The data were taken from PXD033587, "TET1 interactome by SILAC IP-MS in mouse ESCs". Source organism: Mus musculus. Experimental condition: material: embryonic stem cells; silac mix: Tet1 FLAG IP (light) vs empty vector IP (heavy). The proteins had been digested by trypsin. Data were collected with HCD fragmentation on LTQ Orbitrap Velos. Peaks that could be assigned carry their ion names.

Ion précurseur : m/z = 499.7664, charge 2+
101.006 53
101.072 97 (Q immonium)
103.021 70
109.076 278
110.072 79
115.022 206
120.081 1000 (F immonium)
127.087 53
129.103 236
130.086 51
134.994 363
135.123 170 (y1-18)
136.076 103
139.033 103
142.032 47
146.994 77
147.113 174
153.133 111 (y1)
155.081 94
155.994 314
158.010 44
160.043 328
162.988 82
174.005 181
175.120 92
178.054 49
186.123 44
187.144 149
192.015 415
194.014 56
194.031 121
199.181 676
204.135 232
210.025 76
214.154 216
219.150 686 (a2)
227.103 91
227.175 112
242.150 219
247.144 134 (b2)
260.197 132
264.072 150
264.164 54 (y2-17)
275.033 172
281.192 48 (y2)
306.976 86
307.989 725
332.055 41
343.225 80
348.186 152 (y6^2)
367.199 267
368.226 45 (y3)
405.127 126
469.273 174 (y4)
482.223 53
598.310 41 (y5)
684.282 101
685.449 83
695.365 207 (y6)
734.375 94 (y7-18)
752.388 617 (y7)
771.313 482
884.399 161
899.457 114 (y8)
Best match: VFGPETSQK(+6.02)
Assignment confidence: 0.99
Lower-ranked matches: none
Modifications: a heavy SILAC label on K9; Monoisotopic mass: 997.5176 Da; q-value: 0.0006; Source protein: Kinesin-like protein KIF20B (Kif20b, Q80WE4); Protein positions: 118-126